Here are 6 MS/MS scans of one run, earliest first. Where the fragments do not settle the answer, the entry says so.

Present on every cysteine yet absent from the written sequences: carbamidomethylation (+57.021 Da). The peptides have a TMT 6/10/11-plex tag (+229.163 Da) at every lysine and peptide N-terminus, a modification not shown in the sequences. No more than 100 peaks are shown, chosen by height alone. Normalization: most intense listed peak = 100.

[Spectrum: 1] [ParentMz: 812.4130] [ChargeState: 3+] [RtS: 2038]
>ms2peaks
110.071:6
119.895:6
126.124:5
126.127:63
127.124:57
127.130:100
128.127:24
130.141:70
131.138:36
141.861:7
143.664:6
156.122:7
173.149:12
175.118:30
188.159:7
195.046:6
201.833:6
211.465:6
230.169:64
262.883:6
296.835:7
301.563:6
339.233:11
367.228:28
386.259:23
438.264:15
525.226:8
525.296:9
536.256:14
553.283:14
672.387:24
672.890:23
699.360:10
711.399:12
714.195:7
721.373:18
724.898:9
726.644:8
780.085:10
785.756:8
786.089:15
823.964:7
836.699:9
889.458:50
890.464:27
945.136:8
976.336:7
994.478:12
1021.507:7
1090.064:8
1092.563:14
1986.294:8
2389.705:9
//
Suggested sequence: HASSSPES[Phospho]PKPAPAPGSHR
Confidence: 95%
Other possibilities: none
Annotated peaks: y1+ = 175.118, y5+ = 553.283, y7+ = 721.373, y9+ = 889.458, y11++ = 672.387, b1+ = 367.228, b2+ = 438.264, b3+ = 525.296, b5+ = 699.360, y5-NH3+ = 536.256, b8-H3PO4+ = 994.478, b10-H3PO4++ = 724.898, a1+ = 339.233, immonium H = 110.071, whole tag = 230.169, reporter ion = 126.124, reporter ion = 126.127, reporter ion = 127.124, reporter ion = 127.130, reporter ion = 128.127, reporter ion = 130.141, reporter ion = 131.138, y11++ M+1 = 672.890, y9+ M+1 = 890.464

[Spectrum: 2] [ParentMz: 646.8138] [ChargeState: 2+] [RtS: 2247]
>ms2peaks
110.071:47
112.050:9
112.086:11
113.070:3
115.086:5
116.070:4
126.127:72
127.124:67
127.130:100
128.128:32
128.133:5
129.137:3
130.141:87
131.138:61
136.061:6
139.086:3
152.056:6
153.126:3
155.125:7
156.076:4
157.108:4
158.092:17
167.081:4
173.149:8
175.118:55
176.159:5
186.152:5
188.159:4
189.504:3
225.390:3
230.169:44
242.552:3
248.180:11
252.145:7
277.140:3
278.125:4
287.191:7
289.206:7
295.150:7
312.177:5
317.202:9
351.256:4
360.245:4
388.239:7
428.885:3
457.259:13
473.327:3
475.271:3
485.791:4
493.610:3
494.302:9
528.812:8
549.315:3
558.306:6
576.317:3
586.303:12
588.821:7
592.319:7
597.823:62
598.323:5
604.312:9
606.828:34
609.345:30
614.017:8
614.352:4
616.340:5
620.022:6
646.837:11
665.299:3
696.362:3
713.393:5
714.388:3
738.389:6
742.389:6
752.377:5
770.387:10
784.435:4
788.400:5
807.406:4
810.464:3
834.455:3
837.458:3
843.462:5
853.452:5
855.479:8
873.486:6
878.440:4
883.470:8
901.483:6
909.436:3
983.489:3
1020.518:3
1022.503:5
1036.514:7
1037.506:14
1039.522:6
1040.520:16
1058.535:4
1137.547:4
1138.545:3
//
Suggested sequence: SAS[Phospho]EPSLHR
Confidence: 95%
Other possibilities: none
Annotated peaks: y1+ = 175.118, y2+ = 312.177, y5+ = 609.345, y6+ = 738.389, b1+ = 317.202, b2+ = 388.239, y1-H2O+ = 157.108, y1-NH3+ = 158.092, y2-NH3+ = 295.150, y5-NH3+ = 592.319, y7-H3PO4+ = 807.406, y8-H3PO4+ = 878.440, b3-H3PO4+ = 457.259, b4-H3PO4+ = 586.303, b6-H3PO4+ = 770.387, b7-H3PO4+ = 883.470, a1+ = 289.206, a2+ = 360.245, parent-H3PO4++ = 597.823, immonium H = 110.071, immonium R-NH3 = 112.086, whole tag = 230.169, reporter ion = 126.127, reporter ion = 127.124, reporter ion = 127.130, reporter ion = 128.128, reporter ion = 128.133, reporter ion = 129.137, reporter ion = 130.141, reporter ion = 131.138, parent-H3PO4++ M+1 = 598.323

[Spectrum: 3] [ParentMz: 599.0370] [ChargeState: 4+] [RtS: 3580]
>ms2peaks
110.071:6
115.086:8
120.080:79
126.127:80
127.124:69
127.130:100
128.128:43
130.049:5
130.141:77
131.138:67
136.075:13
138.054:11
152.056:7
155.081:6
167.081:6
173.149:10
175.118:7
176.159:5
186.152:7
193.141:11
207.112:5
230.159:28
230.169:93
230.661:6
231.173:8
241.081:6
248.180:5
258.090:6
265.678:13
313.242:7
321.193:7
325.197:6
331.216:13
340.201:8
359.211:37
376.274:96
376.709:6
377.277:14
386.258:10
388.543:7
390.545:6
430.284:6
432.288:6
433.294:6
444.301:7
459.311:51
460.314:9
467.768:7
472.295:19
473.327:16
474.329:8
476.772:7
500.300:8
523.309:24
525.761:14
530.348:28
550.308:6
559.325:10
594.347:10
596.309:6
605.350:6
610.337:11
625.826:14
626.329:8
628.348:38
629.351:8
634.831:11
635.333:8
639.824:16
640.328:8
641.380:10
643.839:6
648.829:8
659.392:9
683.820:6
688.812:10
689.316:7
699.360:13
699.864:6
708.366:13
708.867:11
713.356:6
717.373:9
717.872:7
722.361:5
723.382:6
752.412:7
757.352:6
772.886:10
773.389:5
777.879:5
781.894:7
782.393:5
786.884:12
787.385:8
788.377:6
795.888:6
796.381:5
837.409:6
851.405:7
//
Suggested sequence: EISS[Phospho]PARPCSFEEAM[Oxidation]K
Confidence: 95%
Other possibilities: none
Annotated peaks: y1+ = 376.274, y2+ = 523.309, y3+ = 594.347, y4+ = 723.382, b1+ = 359.211, b2+ = 472.295, b3+ = 559.325, b7++ = 525.761, y2-CH4SO+ = 459.311, y3-CH4SO+ = 530.348, y4-CH4SO+ = 659.392, b4-H3PO4+ = 628.348, b7-H3PO4++ = 476.772, b10-H3PO4++ = 648.829, b10-H2O++ = 688.812, b11-H3PO4++ = 722.361, b12-H3PO4++ = 786.884, b13-H3PO4++ = 851.405, a1+ = 331.216, a2+ = 444.301, PAR internal = 325.197, immonium F = 120.080, whole tag = 230.169, reporter ion = 126.127, reporter ion = 127.124, reporter ion = 127.130, reporter ion = 128.128, reporter ion = 130.141, reporter ion = 131.138, whole tag M+1 = 231.173, y1+ M+1 = 377.277, y2-CH4SO+ M+1 = 460.314, b4-H3PO4+ M+1 = 629.351, b10-H2O++ M+1 = 689.316, b12-H3PO4++ M+1 = 787.385

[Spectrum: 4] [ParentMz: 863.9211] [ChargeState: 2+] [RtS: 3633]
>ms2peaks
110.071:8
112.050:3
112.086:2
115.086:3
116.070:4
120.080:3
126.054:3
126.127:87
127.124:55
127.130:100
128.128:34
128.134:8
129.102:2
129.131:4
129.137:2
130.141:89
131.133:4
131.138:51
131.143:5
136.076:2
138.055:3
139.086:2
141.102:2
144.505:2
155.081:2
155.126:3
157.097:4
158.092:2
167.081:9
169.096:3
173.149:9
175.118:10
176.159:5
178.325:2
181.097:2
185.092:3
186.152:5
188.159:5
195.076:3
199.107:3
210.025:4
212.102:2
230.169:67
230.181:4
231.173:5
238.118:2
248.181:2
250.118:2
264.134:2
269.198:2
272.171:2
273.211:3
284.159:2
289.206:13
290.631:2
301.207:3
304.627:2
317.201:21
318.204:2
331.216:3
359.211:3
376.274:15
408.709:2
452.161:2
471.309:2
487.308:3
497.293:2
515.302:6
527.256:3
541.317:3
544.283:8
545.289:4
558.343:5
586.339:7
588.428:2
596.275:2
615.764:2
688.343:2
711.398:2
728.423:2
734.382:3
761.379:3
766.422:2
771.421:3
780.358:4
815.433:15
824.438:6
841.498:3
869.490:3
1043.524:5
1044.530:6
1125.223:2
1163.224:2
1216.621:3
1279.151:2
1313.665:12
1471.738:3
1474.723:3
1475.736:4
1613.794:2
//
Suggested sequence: SPTAPSVFS[Phospho]PTGNR
Confidence: 90%
Other possibilities: none
Annotated peaks: y1+ = 175.118, y5+ = 544.283, b1+ = 317.201, b3+ = 515.302, b4+ = 586.339, b7+ = 869.490, y1-NH3+ = 158.092, y5-NH3+ = 527.256, y10-H3PO4+ = 1043.524, b3-H2O+ = 497.293, a1+ = 289.206, a3+ = 487.308, a4+ = 558.343, a7+ = 841.498, PSV internal = 284.159, immonium R-NH3 = 112.086, immonium F = 120.080, whole tag = 230.169, reporter ion = 126.127, reporter ion = 127.124, reporter ion = 127.130, reporter ion = 128.128, reporter ion = 128.134, reporter ion = 129.131, reporter ion = 129.137, reporter ion = 130.141, reporter ion = 131.133, reporter ion = 131.138, reporter ion = 131.143, whole tag M+1 = 231.173, b1+ M+1 = 318.204, y5+ M+1 = 545.289

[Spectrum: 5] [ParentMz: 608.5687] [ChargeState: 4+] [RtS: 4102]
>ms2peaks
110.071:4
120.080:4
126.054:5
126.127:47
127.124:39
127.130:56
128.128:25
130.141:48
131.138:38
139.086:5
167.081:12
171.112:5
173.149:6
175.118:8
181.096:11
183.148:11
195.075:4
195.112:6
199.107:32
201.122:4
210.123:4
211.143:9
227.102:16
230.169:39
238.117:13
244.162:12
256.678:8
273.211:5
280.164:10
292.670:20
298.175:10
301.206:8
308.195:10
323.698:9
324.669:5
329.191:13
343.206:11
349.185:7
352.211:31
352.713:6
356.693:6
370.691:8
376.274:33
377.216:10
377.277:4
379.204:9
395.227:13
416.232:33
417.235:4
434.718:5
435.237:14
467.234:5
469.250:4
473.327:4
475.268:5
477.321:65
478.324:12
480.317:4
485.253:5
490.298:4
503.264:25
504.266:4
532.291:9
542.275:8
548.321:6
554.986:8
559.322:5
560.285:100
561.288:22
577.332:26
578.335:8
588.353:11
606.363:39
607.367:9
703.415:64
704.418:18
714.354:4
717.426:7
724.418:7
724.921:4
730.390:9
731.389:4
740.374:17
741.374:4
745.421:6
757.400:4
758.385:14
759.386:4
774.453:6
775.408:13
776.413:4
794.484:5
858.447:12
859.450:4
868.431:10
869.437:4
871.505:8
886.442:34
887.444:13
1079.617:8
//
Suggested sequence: ADSGPTQPPLSLS[Phospho]PAPETK
Confidence: 65%
Other possibilities: ADSGPTQPPLS[Phospho]LSPAPETK (30%)
Positional isomers that this scan does not fully resolve.
Annotated peaks for the leading candidate: y1+ = 376.274, y2+ = 477.321, y3+ = 606.363, y4+ = 703.415, y4++ = 352.211, y5+ = 774.453, y6+ = 871.505, b1+ = 301.206, b2+ = 416.232, b3+ = 503.264, b4+ = 560.285, b6+ = 758.385, b7+ = 886.442, y3-H2O+ = 588.353, y4-H2O++ = 343.206, y12-H3PO4++ = 724.418, b3-H2O+ = 485.253, b4-H2O+ = 542.275, b6-H2O+ = 740.374, b7-H2O+ = 868.431, a1+ = 273.211, a3+ = 475.268, a4+ = 532.291, a6+ = 730.390, a7+ = 858.447, PT-CO internal = 171.112, PT-H2O internal = 181.096, PL-CO internal = 183.148, PP internal = 195.112, PT internal = 199.107, LS internal = 201.122, PL internal = 211.143, PE internal = 227.102, PLS-H2O internal = 280.164, PLS internal = 298.175, PPL internal = 308.195, PPLS internal = 395.227, whole tag = 230.169, reporter ion = 126.127, reporter ion = 127.124, reporter ion = 127.130, reporter ion = 128.128, reporter ion = 130.141, reporter ion = 131.138, y4++ M+1 = 352.713, y1+ M+1 = 377.277, b2+ M+1 = 417.235, y2+ M+1 = 478.324, b3+ M+1 = 504.266, b4+ M+1 = 561.288, y3+ M+1 = 607.367, y4+ M+1 = 704.418, y12-H3PO4++ M+1 = 724.921, a6+ M+1 = 731.389, b6-H2O+ M+1 = 741.374, b6+ M+1 = 759.386, a7+ M+1 = 859.450, b7-H2O+ M+1 = 869.437, b7+ M+1 = 887.444

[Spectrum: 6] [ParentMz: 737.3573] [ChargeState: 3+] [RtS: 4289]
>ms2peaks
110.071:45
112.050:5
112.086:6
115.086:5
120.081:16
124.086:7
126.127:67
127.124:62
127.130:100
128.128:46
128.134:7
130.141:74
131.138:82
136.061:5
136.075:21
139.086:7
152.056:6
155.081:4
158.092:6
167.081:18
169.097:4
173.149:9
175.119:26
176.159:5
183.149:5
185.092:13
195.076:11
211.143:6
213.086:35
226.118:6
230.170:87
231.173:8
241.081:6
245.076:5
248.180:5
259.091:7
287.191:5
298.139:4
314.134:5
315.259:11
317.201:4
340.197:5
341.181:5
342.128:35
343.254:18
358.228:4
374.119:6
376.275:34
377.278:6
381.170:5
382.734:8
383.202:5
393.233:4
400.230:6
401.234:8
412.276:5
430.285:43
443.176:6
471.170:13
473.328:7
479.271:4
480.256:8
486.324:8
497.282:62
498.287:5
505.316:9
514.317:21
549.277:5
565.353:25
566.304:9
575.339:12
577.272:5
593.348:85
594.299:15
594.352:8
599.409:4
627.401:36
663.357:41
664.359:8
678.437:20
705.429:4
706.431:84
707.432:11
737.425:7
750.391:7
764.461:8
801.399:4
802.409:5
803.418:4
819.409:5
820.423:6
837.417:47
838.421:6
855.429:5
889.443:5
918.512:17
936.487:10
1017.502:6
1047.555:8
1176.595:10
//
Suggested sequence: ISYIPDEEVSSPS[Phospho]PPQR
Confidence: 99%
Other possibilities: none
Annotated peaks: y1+ = 175.119, y3+ = 400.230, y4+ = 497.282, y6++ = 381.170, b1+ = 343.254, b2+ = 430.285, b3+ = 593.348, b4+ = 706.431, b6+ = 918.512, b7+ = 1047.555, b8+ = 1176.595, y1-NH3+ = 158.092, y3-NH3+ = 383.202, y4-H2O+ = 479.271, y4-NH3+ = 480.256, y5-H3PO4+ = 566.304, y6-H3PO4+ = 663.357, y7-H3PO4+ = 750.391, y8-H3PO4+ = 837.417, y9-H3PO4+ = 936.487, b2-H2O+ = 412.276, b3-H2O+ = 575.339, a1+ = 315.259, a3+ = 565.353, a4+ = 678.437, SP-H2O internal = 167.081, IP-CO internal = 183.149, SP internal = 185.092, IP internal = 211.143, PD internal = 213.086, PQ internal = 226.118, EE-H2O internal = 241.081, DE internal = 245.076, EE internal = 259.091, PDE internal = 342.128, DEE internal = 374.119, PDEE internal = 471.170, immonium R-NH3 = 112.086, immonium Y = 136.075, whole tag = 230.170, reporter ion = 126.127, reporter ion = 127.124, reporter ion = 127.130, reporter ion = 128.128, reporter ion = 128.134, reporter ion = 130.141, reporter ion = 131.138, whole tag M+1 = 231.173, y4+ M+1 = 498.287, b3+ M+1 = 594.352, y6-H3PO4+ M+1 = 664.359, b4+ M+1 = 707.432, y8-H3PO4+ M+1 = 838.421

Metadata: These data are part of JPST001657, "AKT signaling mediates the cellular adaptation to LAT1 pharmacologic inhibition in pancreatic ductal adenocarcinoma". Sample origin: Homo sapiens. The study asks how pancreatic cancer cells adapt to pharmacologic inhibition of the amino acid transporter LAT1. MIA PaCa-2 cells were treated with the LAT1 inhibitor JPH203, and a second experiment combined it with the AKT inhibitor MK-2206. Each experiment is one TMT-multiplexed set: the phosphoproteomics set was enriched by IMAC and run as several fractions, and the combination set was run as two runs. The peptides result from digestion with trypsin. Recorded on Q Exactive.